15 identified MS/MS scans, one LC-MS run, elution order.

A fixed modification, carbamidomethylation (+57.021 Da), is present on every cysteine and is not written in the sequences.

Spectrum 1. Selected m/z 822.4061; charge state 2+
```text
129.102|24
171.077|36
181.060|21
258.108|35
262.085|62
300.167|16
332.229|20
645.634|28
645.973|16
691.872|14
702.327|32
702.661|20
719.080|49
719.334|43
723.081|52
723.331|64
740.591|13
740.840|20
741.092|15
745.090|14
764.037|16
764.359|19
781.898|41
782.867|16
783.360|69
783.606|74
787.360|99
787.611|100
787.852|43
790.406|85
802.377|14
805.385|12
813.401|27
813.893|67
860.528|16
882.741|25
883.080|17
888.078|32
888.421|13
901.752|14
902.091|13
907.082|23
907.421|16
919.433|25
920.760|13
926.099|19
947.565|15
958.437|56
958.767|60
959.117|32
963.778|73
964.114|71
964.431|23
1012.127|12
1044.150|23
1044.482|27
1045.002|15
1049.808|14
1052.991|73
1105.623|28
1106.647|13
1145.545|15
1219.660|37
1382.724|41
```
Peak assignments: 332.229 is y3 +GKK; 860.528 is y8; 947.565 is y9 +S; 1105.623 is y11 +GT; 1219.660 is y12 +N; 1382.724 is y13 +Y; 691.872 is y13^2; 262.085 is b2 +NM[+15.9949]; 129.102 is y1-H2O; 740.840 is b14-NH3^2; 790.406 is parent-CH4SO^2; 813.401 is parent-H2O^2; 813.893 is parent-NH3^2
Proposed peptide: NM[+15.9949]YNGTSGTELKGKK - probable
Calculated mass: 1642.7985 Da; Bond coverage: 6 of 14; Order not fixed by the main ion series: N1-M2, G5-T6, G8-K12, G13-K15

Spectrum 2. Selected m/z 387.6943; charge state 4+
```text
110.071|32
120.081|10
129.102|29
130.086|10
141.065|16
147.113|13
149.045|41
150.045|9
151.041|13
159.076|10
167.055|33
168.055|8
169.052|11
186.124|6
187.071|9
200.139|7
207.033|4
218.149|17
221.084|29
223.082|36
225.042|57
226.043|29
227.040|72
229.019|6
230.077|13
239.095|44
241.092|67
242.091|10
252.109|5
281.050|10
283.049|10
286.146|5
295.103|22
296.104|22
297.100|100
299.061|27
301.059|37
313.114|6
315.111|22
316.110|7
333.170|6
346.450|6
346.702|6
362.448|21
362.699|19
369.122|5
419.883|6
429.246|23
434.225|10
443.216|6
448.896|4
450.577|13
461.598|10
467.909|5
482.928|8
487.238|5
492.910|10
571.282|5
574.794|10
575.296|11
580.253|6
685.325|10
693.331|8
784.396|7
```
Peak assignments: 147.113 is y1 +K; 218.149 is y2 +A; 434.225 is y4 +SE; 571.282 is y5 +H; 286.146 is y5^2; 685.325 is y6 +N; 784.396 is y7 +V; 574.794 is y10^2 +HNI; 492.910 is y13^3 +DNV; 187.071 is b2 +AD; 129.102 is y1-H2O; 130.086 is y1-NH3; 200.139 is y2-H2O; 159.076 is a2; 110.071 is imm H; 575.296 is y10^2 M+1
Proposed peptide: ADNVHNIVNHSEAK - probable
Calculated mass: 1546.7488 Da; Bond coverage: 9 of 13; Order not fixed by the main ion series: N3-V4, H5-I7, S11-E12

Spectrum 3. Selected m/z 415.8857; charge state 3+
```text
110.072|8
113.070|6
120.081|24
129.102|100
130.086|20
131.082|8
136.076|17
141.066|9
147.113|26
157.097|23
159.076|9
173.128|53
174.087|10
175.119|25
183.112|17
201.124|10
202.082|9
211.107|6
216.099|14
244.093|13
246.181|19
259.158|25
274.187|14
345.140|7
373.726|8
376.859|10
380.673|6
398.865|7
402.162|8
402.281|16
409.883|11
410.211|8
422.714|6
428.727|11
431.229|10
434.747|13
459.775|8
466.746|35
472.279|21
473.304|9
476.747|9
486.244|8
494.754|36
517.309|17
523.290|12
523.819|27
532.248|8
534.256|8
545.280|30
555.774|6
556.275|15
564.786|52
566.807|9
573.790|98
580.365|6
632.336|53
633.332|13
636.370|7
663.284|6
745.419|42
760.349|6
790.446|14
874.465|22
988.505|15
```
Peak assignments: 175.119 is y1 +R; 274.187 is y2 +V; 402.281 is y3 +K; 517.309 is y4 +D; 259.158 is y4^2; 632.336 is y5 +D; 745.419 is y6 +L; 874.465 is y7 +E; 988.505 is y8 +N; 494.754 is y8^2; 545.280 is y9^2 +T; 573.790 is y10^2 +G; 157.097 is b2 +VG; 428.727 is y7-H2O^2; 486.244 is y8-NH3^2; 564.786 is y10-H2O^2; 129.102 is a2; 409.883 is parent-H2O^3; 410.211 is parent-NH3^3; 131.082 is internal GT-CO; 141.066 is internal GT-H2O; 159.076 is internal GT; 216.099 is internal TN; 244.093 is internal NE; 345.140 is internal TNE; 402.162 is internal GTNE
Proposed peptide: VGTNELDDKVR - confident
Calculated mass: 1244.6361 Da; Bond coverage: 10 of 10; Order not fixed by the main ion series: none

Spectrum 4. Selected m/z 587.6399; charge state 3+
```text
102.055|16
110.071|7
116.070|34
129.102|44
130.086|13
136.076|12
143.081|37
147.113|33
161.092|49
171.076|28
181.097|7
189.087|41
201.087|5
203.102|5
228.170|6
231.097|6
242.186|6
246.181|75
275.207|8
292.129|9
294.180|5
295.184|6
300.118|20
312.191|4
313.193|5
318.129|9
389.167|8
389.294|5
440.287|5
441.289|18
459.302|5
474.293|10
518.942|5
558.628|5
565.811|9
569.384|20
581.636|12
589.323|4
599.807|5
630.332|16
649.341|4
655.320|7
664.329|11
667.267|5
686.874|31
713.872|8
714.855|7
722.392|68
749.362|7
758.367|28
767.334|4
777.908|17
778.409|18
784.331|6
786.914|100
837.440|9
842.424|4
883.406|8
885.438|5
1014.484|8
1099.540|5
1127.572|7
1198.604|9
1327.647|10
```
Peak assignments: 147.113 is y1 +K; 246.181 is y2 +V; 474.293 is y4 +LD; 589.323 is y5 +D; 565.811 is y9^2; 630.332 is y10^2 +E; 686.874 is y11^2 +L; 722.392 is y12^2 +A; 786.914 is y13^2 +E; 837.440 is y14^2 +T; 558.628 is y14^3; 189.087 is b2 +ST; 318.129 is b3 +E; 389.167 is b4 +A; 758.367 is b13^2; 129.102 is y1-H2O; 130.086 is y1-NH3; 228.170 is y2-H2O; 713.872 is y12-NH3^2; 777.908 is y13-H2O^2; 171.076 is b2-H2O; 300.118 is b3-H2O; 749.362 is b13-H2O^2; 161.092 is a2; 581.636 is parent-H2O^3; 201.087 is internal EA; 203.102 is internal TE-CO; 231.097 is internal TE; 102.055 is imm E; 778.409 is y13-H2O^2 M+1
Proposed peptide: STEALEERQKDLDVK - confident
Calculated mass: 1759.8952 Da; Bond coverage: 10 of 14; Order not fixed by the main ion series: E7-K10, L12-D13

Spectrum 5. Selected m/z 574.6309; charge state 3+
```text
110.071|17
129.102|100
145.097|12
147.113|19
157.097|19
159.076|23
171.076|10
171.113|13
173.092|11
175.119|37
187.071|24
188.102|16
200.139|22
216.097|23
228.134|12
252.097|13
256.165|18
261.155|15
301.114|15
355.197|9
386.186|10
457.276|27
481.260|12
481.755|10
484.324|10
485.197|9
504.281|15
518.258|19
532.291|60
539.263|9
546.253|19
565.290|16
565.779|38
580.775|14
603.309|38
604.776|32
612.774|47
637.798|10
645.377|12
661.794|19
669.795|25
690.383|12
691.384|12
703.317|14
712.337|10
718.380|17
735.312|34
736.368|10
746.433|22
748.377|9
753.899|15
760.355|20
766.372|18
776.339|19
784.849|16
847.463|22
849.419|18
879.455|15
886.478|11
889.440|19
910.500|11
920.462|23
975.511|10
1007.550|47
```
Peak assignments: 175.119 is y1 +R; 484.324 is y4 +PLV; 910.500 is y8; 1007.550 is y9 +P; 504.281 is y9^2; 718.380 is y13^2; 753.899 is y14^2 +A; 216.097 is b2 +NT; 546.253 is b11-H2O^2; 188.102 is a2
Proposed peptide: NTADGQKPPEAEPLVR - probable
Calculated mass: 1720.8744 Da; Bond coverage: 6 of 15; Order not fixed by the main ion series: N1-T2, D4-K7, P9-E12, P13-V15

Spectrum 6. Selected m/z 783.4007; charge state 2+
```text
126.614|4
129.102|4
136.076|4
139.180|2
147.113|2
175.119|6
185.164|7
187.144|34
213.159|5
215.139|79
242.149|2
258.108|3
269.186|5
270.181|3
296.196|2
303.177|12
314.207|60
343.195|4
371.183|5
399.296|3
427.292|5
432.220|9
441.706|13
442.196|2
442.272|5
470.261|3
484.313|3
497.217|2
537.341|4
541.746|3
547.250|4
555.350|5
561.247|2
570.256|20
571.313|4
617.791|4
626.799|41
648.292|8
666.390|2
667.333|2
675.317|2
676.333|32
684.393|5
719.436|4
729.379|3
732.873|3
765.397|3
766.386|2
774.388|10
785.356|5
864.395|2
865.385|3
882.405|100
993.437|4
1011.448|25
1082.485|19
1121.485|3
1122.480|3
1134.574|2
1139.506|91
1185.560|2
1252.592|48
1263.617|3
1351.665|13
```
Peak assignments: 175.119 is y1 +R; 303.177 is y2 +Q; 432.220 is y3 +E; 547.250 is y4 +D; 648.292 is y5 +T; 785.356 is y6 +H; 882.405 is y7 +P; 441.706 is y7^2; 1011.448 is y8 +E; 1082.485 is y9 +A; 541.746 is y9^2; 1139.506 is y10 +G; 570.256 is y10^2; 1252.592 is y11 +I; 626.799 is y11^2; 1351.665 is y12 +V; 676.333 is y12^2; 732.873 is y13^2 +L; 215.139 is b2 +TL; 314.207 is b3 +V; 427.292 is b4 +I; 484.313 is b5 +G; 555.350 is b6 +A; 684.393 is b7 +E; 1134.574 is b11; 1263.617 is b12 +E; 864.395 is y7-H2O; 865.385 is y7-NH3; 993.437 is y8-H2O; 1122.480 is y10-NH3; 561.247 is y10-H2O^2; 617.791 is y11-H2O^2; 667.333 is y12-H2O^2; 296.196 is b3-H2O; 537.341 is b6-H2O; 187.144 is a2; 399.296 is a4; 774.388 is parent-H2O^2; 185.164 is internal LV-CO; 213.159 is internal LV; 242.149 is internal IGA; 258.108 is internal EQ; 270.181 is internal VIG
Proposed peptide: TLVIGAEPHTDEQR - confident
Calculated mass: 1564.7845 Da; Bond coverage: 13 of 13; Order not fixed by the main ion series: none

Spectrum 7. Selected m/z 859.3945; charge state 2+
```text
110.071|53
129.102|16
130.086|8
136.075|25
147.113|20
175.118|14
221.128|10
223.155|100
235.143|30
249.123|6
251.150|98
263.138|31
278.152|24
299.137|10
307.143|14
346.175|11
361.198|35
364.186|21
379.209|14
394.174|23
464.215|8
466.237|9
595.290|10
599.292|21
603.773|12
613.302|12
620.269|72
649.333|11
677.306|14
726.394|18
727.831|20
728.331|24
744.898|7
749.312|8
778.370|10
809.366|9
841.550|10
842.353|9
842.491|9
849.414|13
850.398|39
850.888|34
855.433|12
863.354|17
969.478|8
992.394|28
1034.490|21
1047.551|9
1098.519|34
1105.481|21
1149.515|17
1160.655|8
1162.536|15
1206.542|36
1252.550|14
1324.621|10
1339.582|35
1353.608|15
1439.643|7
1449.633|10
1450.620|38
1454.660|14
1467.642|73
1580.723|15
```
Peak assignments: 147.113 is y1 +K; 307.143 is y2 +C; 394.174 is y3 +S; 620.269 is y5 +PE; 749.312 is y6 +E; 863.354 is y7 +N; 992.394 is y8 +E; 1105.481 is y9 +I; 1252.550 is y10 +F; 1339.582 is y11 +S; 1467.642 is y12 +Q; 1580.723 is y13 +I; 251.150 is b2 +HI; 379.209 is b3 +Q; 466.237 is b4 +S; 613.302 is b5 +F; 726.394 is b6 +I; 855.433 is b7 +E; 969.478 is b8 +N; 1098.519 is b9 +E; 1324.621 is b11 +PE; 129.102 is y1-H2O; 130.086 is y1-NH3; 1449.633 is y12-H2O; 1450.620 is y12-NH3; 361.198 is b3-H2O; 223.155 is a2; 850.888 is parent-NH3^2; 110.071 is imm H
Proposed peptide: HIQSFIENEPESCK - confident
Calculated mass: 1716.7777 Da; Bond coverage: 12 of 13; Order not fixed by the main ion series: P10-E11

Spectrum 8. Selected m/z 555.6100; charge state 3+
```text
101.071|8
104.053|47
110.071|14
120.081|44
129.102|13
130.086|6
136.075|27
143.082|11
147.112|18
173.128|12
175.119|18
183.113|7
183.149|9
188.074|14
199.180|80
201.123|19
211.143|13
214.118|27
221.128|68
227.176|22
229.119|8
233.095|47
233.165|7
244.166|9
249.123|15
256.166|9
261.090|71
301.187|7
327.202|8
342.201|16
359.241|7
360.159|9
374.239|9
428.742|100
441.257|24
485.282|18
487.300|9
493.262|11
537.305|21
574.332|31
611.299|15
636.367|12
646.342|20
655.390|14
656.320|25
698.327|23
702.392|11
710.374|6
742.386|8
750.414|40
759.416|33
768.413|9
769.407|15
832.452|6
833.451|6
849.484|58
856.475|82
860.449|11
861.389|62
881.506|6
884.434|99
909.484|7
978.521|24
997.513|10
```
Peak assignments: 175.119 is y1 +R; 359.241 is y3 +AL; 487.300 is y4 +Q; 574.332 is y5 +S; 702.392 is y6 +Q; 759.416 is y7 +G; 860.449 is y8 +T; 214.118 is b2 +VN; 327.202 is b3 +L; 742.386 is y7-NH3; 101.071 is imm Q; 120.081 is imm F
Proposed peptide: VNLCGGGFTGQSQALR - probable
Calculated mass: 1663.8100 Da; Bond coverage: 9 of 15; Order not fixed by the main ion series: V1-N2, C4-F8, A14-L15
Looks chimeric with: MEVNVYNIK [z=2] - 147.112 is y1; 261.090 is b2; 360.159 is b3; 374.239 is y3; 537.305 is y4; 750.414 is y6; 849.484 is y7; 978.521 is y8

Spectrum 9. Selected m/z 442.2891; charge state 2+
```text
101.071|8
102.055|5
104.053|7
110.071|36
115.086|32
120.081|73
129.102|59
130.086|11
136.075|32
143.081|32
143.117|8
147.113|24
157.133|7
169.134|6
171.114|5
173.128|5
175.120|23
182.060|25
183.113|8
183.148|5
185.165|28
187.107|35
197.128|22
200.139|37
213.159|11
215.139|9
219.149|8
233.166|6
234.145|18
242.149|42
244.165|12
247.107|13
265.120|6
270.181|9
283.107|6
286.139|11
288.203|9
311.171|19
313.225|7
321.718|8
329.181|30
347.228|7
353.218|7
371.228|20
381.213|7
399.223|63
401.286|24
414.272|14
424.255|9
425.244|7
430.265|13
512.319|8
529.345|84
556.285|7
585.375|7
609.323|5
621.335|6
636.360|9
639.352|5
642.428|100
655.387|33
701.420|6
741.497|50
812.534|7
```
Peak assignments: 175.120 is y1 +R; 288.203 is y2 +I; 401.286 is y3 +I; 529.345 is y4 +Q; 642.428 is y5 +I; 321.718 is y5^2; 741.497 is y6 +V; 812.534 is y7 +A; 143.081 is b2 +AA; 242.149 is b3 +V; 512.319 is y4-NH3; 115.086 is a2; 101.071 is imm Q
Proposed peptide: AAVIQIIR - confident
Calculated mass: 882.5651 Da; Bond coverage: 7 of 7; Order not fixed by the main ion series: none

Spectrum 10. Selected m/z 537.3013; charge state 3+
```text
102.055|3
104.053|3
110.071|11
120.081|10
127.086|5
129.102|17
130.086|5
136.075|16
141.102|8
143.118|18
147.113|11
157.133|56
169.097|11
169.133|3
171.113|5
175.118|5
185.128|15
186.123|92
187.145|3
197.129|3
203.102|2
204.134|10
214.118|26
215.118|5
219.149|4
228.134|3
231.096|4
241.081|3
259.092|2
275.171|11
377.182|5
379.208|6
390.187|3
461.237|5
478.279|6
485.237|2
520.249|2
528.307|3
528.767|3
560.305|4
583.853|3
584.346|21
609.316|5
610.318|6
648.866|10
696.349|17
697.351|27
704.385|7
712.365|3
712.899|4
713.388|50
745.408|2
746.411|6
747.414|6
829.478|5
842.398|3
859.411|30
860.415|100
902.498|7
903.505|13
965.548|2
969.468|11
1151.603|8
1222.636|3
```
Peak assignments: 147.113 is y1 +K; 204.134 is y2 +G; 275.171 is y3 +A; 584.346 is y11^2; 648.866 is y12^2 +E; 713.388 is y13^2 +E; 185.128 is b2 +AI; 129.102 is y1-H2O; 130.086 is y1-NH3; 186.123 is y2-H2O; 704.385 is y13-H2O^2; 461.237 is b8-NH3^2; 157.133 is a2; 102.055 is imm E
Proposed peptide: AIEEPLREIVANAGK - probable
Calculated mass: 1608.8835 Da; Bond coverage: 6 of 14; Order not fixed by the main ion series: A1-I2, P5-N12
Looks chimeric with: NVYSMVGFR [z=2] - 175.118 is y1; 214.118 is b2; 377.182 is b3; 379.208 is y3; 478.279 is y4; 609.316 is y5; 696.349 is y6; 859.411 is y7

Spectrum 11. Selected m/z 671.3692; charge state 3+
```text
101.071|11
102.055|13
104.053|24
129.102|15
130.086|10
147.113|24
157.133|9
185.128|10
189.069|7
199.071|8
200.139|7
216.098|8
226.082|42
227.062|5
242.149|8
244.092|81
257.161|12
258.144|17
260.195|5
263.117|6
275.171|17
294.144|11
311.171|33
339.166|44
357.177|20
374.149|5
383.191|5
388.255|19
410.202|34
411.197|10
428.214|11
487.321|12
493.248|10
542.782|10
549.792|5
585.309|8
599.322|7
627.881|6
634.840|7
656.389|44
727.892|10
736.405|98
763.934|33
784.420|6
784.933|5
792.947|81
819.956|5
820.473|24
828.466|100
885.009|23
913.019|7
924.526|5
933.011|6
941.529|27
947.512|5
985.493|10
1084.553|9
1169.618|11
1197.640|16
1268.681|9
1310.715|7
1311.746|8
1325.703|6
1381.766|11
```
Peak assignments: 147.113 is y1 +K; 275.171 is y2 +Q; 388.255 is y3 +L; 487.321 is y4 +V; 627.881 is y11^2; 656.389 is y12^2 +G; 736.405 is y13^2 +C; 792.947 is y14^2 +L; 828.466 is y15^2 +A; 885.009 is y16^2 +I; 244.092 is b2 +EN; 357.177 is b3 +I; 428.214 is b4 +A; 129.102 is y1-H2O; 130.086 is y1-NH3; 257.161 is y2-H2O; 258.144 is y2-NH3; 727.892 is y13-NH3^2; 819.956 is y15-NH3^2; 226.082 is b2-H2O; 339.166 is b3-H2O; 410.202 is b4-H2O; 102.055 is a1; 216.098 is a2; 157.133 is internal IA-CO; 185.128 is internal IA; 242.149 is internal LQ; 101.071 is imm Q
Proposed peptide: ENIALCGSSNRPIIVLQK - confident
Calculated mass: 2011.0884 Da; Bond coverage: 10 of 17; Order not fixed by the main ion series: E1-N2, S8-I14

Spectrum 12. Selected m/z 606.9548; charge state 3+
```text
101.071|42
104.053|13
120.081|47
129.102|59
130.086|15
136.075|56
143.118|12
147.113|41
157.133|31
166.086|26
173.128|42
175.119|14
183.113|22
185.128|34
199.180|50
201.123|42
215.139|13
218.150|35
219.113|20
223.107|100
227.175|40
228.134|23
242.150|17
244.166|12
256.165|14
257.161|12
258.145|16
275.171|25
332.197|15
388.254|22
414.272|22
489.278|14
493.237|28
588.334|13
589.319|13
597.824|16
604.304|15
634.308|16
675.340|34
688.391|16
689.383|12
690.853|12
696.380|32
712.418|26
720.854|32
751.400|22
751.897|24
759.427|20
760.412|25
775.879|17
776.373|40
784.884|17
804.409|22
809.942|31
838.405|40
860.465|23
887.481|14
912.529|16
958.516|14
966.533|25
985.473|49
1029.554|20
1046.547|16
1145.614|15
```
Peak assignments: 147.113 is y1 +K; 218.150 is y2 +A; 588.334 is y5 +IEQ; 751.400 is y6 +Y; 720.854 is y12^2; 784.884 is y13^2 +Q; 129.102 is y1-H2O; 130.086 is y1-NH3; 201.123 is y2-NH3; 775.879 is y13-H2O^2; 776.373 is y13-NH3^2; 223.107 is a2; 101.071 is imm Q; 104.053 is imm M; 136.075 is imm Y
Proposed peptide: SYQSMDIDKYIEQAK - probable
Calculated mass: 1817.8506 Da; Bond coverage: 6 of 14; Order not fixed by the main ion series: S1-Y2, S4-K9, I11-Q13
Looks chimeric with: VTVQFVVNKDGSIVDAK [z=3] - 689.383 is y7; 804.409 is y8; 1046.547 is y10; 1145.614 is y11

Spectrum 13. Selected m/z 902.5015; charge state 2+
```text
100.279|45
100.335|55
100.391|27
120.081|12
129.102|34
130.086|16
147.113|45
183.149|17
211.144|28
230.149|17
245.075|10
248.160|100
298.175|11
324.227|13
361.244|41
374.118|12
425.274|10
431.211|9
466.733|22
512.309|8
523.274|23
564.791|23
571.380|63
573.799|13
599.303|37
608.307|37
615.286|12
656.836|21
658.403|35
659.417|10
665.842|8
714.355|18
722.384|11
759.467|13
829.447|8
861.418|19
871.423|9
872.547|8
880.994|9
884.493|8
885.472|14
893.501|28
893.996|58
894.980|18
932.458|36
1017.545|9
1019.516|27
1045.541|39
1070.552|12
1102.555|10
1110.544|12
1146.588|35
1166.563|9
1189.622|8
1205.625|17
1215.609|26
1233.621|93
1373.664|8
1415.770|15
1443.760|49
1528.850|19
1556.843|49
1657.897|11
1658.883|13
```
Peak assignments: 147.113 is y1 +K; 248.160 is y2 +T; 361.244 is y3 +I; 571.380 is y5 +PL; 759.467 is y7 +TS; 872.547 is y8 +L; 615.286 is b6; 714.355 is b7 +V; 861.418 is b8 +F; 431.211 is b8^2; 932.458 is b9 +A; 466.733 is b9^2; 1045.541 is b10 +L; 523.274 is b10^2; 1146.588 is b11 +T; 573.799 is b11^2; 1233.621 is b12 +S; 665.842 is b13^2 +P; 1443.760 is b14 +L; 722.384 is b14^2; 1556.843 is b15 +I; 1657.897 is b16 +T; 829.447 is b16^2; 129.102 is y1-H2O; 130.086 is y1-NH3; 230.149 is y2-H2O; 1415.770 is y14-NH3; 1528.850 is y15-H2O; 564.791 is b11-H2O^2; 1215.609 is b12-H2O; 608.307 is b12-H2O^2; 656.836 is b13-H2O^2; 1017.545 is a10; 1205.625 is a12; 893.501 is parent-H2O^2; 893.996 is parent-NH3^2; 183.149 is internal PL-CO; 211.144 is internal PL; 298.175 is internal SPL; 324.227 is internal PLI; 425.274 is internal PLIT; 120.081 is imm F
Proposed peptide: RTNGGEVFALTSPLITK - confident
Calculated mass: 1802.9890 Da; Bond coverage: 11 of 16; Order not fixed by the main ion series: R1-E6

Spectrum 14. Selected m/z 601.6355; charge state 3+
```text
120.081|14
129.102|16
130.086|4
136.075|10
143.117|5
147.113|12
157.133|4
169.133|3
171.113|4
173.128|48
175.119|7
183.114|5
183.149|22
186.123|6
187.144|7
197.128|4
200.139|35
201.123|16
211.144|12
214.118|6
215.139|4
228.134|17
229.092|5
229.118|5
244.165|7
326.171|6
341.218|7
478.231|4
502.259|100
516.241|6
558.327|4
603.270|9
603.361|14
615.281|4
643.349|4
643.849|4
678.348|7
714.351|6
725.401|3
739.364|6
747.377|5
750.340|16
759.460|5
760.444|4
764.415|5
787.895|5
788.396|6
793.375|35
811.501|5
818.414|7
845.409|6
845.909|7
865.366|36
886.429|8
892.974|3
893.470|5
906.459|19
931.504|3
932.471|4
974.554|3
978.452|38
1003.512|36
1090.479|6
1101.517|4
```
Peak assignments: 175.119 is y1 +R; 747.377 is y6; 818.414 is y7 +A; 931.504 is y8 +I; 643.349 is y11^2 +PEK; 787.895 is y14^2 +SSD; 845.409 is y15^2 +D; 229.118 is b2 +ID; 201.123 is a2; 643.849 is y11^2 M+1; 788.396 is y14^2 M+1; 845.909 is y15^2 M+1
Proposed peptide: IDSSDPEKIAGEIICR - probable
Calculated mass: 1801.8880 Da; Bond coverage: 7 of 15; Order not fixed by the main ion series: S3-D5, P6-K8, G11-C15
Looks chimeric with: SLPLDSIMAEK [z=2] - 147.113 is y1; 478.231 is y4; 678.348 is y6; 793.375 is y7; 906.459 is y8; 1003.512 is y9

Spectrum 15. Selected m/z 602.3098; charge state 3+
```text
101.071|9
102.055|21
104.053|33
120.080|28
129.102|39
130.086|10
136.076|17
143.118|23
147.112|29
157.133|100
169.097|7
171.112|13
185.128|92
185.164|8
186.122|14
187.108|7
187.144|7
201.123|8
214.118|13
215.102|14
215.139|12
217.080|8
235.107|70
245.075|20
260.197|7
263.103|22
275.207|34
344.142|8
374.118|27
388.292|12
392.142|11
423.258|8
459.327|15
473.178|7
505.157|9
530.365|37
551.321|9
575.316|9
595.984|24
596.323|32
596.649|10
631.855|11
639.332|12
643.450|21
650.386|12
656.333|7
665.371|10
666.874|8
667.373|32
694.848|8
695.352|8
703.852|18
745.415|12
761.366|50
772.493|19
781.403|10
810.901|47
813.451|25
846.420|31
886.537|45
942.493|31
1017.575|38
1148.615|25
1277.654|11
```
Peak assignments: 147.112 is y1 +K; 275.207 is y2 +K; 388.292 is y3 +I; 459.327 is y4 +A; 530.365 is y5 +A; 643.450 is y6 +I; 772.493 is y7 +E; 886.537 is y8 +N; 1017.575 is y9 +M; 1148.615 is y10 +M; 1277.654 is y11 +E; 639.332 is y11^2; 703.852 is y12^2 +E; 761.366 is y13^2 +D; 810.901 is y14^2 +V; 846.420 is y15^2 +A; 185.128 is b2 +LA; 129.102 is y1-H2O; 130.086 is y1-NH3; 694.848 is y12-H2O^2; 157.133 is a2; 143.118 is internal AV-CO; 171.112 is internal AV; 187.108 is internal VD-CO; 215.102 is internal VD; 217.080 is internal DE-CO; 245.075 is internal DE; 344.142 is internal VDE; 374.118 is internal DEE; 505.157 is internal DEEM; 102.055 is imm E; 104.053 is imm M; 695.352 is y12-H2O^2 M+1
Proposed peptide: LAVDEEMMNEIAAIKK - confident
Calculated mass: 1803.9111 Da; Bond coverage: 15 of 15; Order not fixed by the main ion series: none
Looks chimeric with: DFEYVQYLK [z=2] - 260.197 is y2; 263.103 is b2; 392.142 is b3; 423.258 is y3; 551.321 is y4; 650.386 is y5; 813.451 is y6; 942.493 is y7

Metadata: The protein sample was treated with trypsin for digestion. Note that the data were acquired on Orbitrap Exploris 480 with HCD fragmentation.